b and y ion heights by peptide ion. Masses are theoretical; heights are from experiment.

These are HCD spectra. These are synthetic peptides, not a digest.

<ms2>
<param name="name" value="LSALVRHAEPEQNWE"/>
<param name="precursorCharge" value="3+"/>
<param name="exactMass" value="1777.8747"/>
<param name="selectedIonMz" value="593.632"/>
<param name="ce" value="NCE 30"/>
<peak_list>
<Peak mz="148.060" intensity="45" ann="y1"/>
<Peak mz="201.123" intensity="10" ann="b2"/>
<Peak mz="272.160" intensity="5" ann="b3"/>
<Peak mz="334.140" intensity="19" ann="y2"/>
<Peak mz="385.245" intensity="4" ann="b4"/>
<Peak mz="389.240" intensity="3" ann="b7++"/>
<Peak mz="424.759" intensity="3" ann="b8++"/>
<Peak mz="448.183" intensity="2" ann="y3"/>
<Peak mz="484.313" intensity="2" ann="b5"/>
<Peak mz="489.280" intensity="24" ann="b9++"/>
<Peak mz="537.806" intensity="7" ann="b10++"/>
<Peak mz="602.328" intensity="27" ann="b11++"/>
<Peak mz="640.414" intensity="6" ann="b6"/>
<Peak mz="666.357" intensity="51" ann="b12++"/>
<Peak mz="723.378" intensity="100" ann="b13++"/>
<Peak mz="816.418" intensity="10" ann="b14++"/>
<Peak mz="848.510" intensity="9" ann="b8"/>
<Peak mz="977.553" intensity="47" ann="b9"/>
<Peak mz="1203.648" intensity="4" ann="b11"/>
<Peak mz="1445.750" intensity="1" ann="b13"/>
</peak_list>
</ms2>

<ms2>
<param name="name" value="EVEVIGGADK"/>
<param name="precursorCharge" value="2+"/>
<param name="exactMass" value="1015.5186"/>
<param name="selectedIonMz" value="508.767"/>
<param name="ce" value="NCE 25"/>
<peak_list>
<Peak mz="147.113" intensity="3" ann="y1"/>
<Peak mz="229.118" intensity="25" ann="b2"/>
<Peak mz="262.140" intensity="4" ann="y2"/>
<Peak mz="280.656" intensity="5" ann="y6++"/>
<Peak mz="330.190" intensity="3" ann="y7++"/>
<Peak mz="333.177" intensity="1" ann="y3"/>
<Peak mz="358.161" intensity="11" ann="b3"/>
<Peak mz="390.198" intensity="9" ann="y4"/>
<Peak mz="394.711" intensity="5" ann="y8++"/>
<Peak mz="447.220" intensity="100" ann="y5"/>
<Peak mz="457.229" intensity="7" ann="b4"/>
<Peak mz="560.304" intensity="90" ann="y6"/>
<Peak mz="659.372" intensity="38" ann="y7"/>
<Peak mz="788.415" intensity="68" ann="y8"/>
</peak_list>
</ms2>

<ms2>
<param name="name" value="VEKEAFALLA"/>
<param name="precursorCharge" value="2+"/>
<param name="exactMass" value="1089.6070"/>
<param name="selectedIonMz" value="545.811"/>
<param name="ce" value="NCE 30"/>
<peak_list>
<Peak mz="203.139" intensity="68" ann="y2"/>
<Peak mz="229.118" intensity="8" ann="b2"/>
<Peak mz="316.223" intensity="3" ann="y3"/>
<Peak mz="357.213" intensity="3" ann="b3"/>
<Peak mz="388.203" intensity="11" ann="b7++"/>
<Peak mz="444.745" intensity="9" ann="b8++"/>
<Peak mz="486.256" intensity="5" ann="b4"/>
<Peak mz="557.293" intensity="5" ann="b5"/>
<Peak mz="704.361" intensity="9" ann="b6"/>
<Peak mz="775.398" intensity="61" ann="b7"/>
<Peak mz="862.503" intensity="6" ann="y8"/>
<Peak mz="888.483" intensity="100" ann="b8"/>
<Peak mz="991.546" intensity="2" ann="y9"/>
<Peak mz="1001.567" intensity="2" ann="b9"/>
</peak_list>
</ms2>

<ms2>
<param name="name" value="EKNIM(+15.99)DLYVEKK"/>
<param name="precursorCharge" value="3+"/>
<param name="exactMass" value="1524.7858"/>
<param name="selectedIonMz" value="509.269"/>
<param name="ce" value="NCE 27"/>
<peak_list>
<Peak mz="147.113" intensity="9" ann="y1"/>
<Peak mz="252.163" intensity="9" ann="y4++"/>
<Peak mz="258.145" intensity="6" ann="b2"/>
<Peak mz="275.208" intensity="30" ann="y2"/>
<Peak mz="333.695" intensity="24" ann="y5++"/>
<Peak mz="374.171" intensity="6" ann="b6++"/>
<Peak mz="390.237" intensity="30" ann="y6++"/>
<Peak mz="404.250" intensity="18" ann="y3"/>
<Peak mz="430.713" intensity="3" ann="b7++"/>
<Peak mz="447.750" intensity="6" ann="y7++"/>
<Peak mz="521.268" intensity="12" ann="y8++"/>
<Peak mz="577.810" intensity="9" ann="y9++"/>
<Peak mz="634.831" intensity="33" ann="y10++"/>
<Peak mz="666.382" intensity="100" ann="y5"/>
<Peak mz="690.347" intensity="6" ann="b11++"/>
<Peak mz="698.879" intensity="6" ann="y11++"/>
<Peak mz="747.334" intensity="27" ann="b6"/>
<Peak mz="779.466" intensity="9" ann="y6"/>
<Peak mz="860.418" intensity="9" ann="b7"/>
<Peak mz="894.493" intensity="15" ann="y7"/>
<Peak mz="1023.482" intensity="3" ann="b8"/>
</peak_list>
</ms2>

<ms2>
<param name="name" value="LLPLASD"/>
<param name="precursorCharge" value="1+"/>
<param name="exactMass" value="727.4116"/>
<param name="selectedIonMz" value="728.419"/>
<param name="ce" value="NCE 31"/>
<peak_list>
<Peak mz="221.077" intensity="5" ann="y2"/>
<Peak mz="227.175" intensity="7" ann="b2"/>
<Peak mz="292.114" intensity="10" ann="y3"/>
<Peak mz="324.228" intensity="12" ann="b3"/>
<Peak mz="405.198" intensity="4" ann="y4"/>
<Peak mz="437.312" intensity="4" ann="b4"/>
<Peak mz="502.251" intensity="100" ann="y5"/>
<Peak mz="508.349" intensity="5" ann="b5"/>
<Peak mz="615.335" intensity="2" ann="y6"/>
</peak_list>
</ms2>

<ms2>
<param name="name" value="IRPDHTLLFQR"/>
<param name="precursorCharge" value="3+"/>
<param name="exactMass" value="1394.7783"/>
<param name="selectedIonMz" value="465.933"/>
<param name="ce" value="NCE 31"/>
<peak_list>
<Peak mz="175.119" intensity="17" ann="y1"/>
<Peak mz="270.192" intensity="6" ann="b2"/>
<Peak mz="303.178" intensity="9" ann="y2"/>
<Peak mz="310.169" intensity="51" ann="b5++"/>
<Peak mz="360.693" intensity="49" ann="b6++"/>
<Peak mz="417.235" intensity="10" ann="b7++"/>
<Peak mz="450.246" intensity="56" ann="y3"/>
<Peak mz="457.764" intensity="3" ann="y7++"/>
<Peak mz="473.777" intensity="4" ann="b8++"/>
<Peak mz="482.272" intensity="41" ann="b4"/>
<Peak mz="547.311" intensity="2" ann="b9++"/>
<Peak mz="563.330" intensity="100" ann="y4"/>
<Peak mz="563.804" intensity="3" ann="y9++"/>
<Peak mz="619.331" intensity="28" ann="b5"/>
<Peak mz="676.414" intensity="56" ann="y5"/>
<Peak mz="720.379" intensity="6" ann="b6"/>
<Peak mz="777.462" intensity="25" ann="y6"/>
<Peak mz="833.463" intensity="3" ann="b7"/>
</peak_list>
</ms2>

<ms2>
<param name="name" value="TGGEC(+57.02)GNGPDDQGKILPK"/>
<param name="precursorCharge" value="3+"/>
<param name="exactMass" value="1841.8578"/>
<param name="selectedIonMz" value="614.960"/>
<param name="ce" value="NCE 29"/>
<peak_list>
<Peak mz="147.113" intensity="8" ann="y1"/>
<Peak mz="159.076" intensity="40" ann="b2"/>
<Peak mz="216.098" intensity="24" ann="b3"/>
<Peak mz="244.166" intensity="93" ann="y2"/>
<Peak mz="345.140" intensity="24" ann="b4"/>
<Peak mz="357.250" intensity="20" ann="y3"/>
<Peak mz="392.258" intensity="5" ann="y7++"/>
<Peak mz="449.771" intensity="11" ann="y8++"/>
<Peak mz="470.334" intensity="6" ann="y4"/>
<Peak mz="505.171" intensity="9" ann="b5"/>
<Peak mz="555.811" intensity="22" ann="y10++"/>
<Peak mz="562.193" intensity="2" ann="b6"/>
<Peak mz="584.322" intensity="58" ann="y11++"/>
<Peak mz="598.429" intensity="2" ann="y5"/>
<Peak mz="641.344" intensity="20" ann="y12++"/>
<Peak mz="655.450" intensity="12" ann="y6"/>
<Peak mz="669.854" intensity="82" ann="y13++"/>
<Peak mz="676.236" intensity="5" ann="b7"/>
<Peak mz="733.257" intensity="3" ann="b8"/>
<Peak mz="743.815" intensity="7" ann="b15++"/>
<Peak mz="749.870" intensity="100" ann="y14++"/>
<Peak mz="783.509" intensity="10" ann="y7"/>
<Peak mz="800.357" intensity="4" ann="b16++"/>
<Peak mz="814.391" intensity="15" ann="y15++"/>
<Peak mz="842.902" intensity="59" ann="y16++"/>
<Peak mz="848.883" intensity="2" ann="b17++"/>
<Peak mz="871.412" intensity="46" ann="y17++"/>
<Peak mz="898.536" intensity="7" ann="y8"/>
<Peak mz="945.337" intensity="3" ann="b10"/>
<Peak mz="1013.563" intensity="5" ann="y9"/>
<Peak mz="1060.364" intensity="3" ann="b11"/>
<Peak mz="1110.615" intensity="8" ann="y10"/>
<Peak mz="1167.637" intensity="8" ann="y11"/>
<Peak mz="1338.701" intensity="2" ann="y13"/>
</peak_list>
</ms2>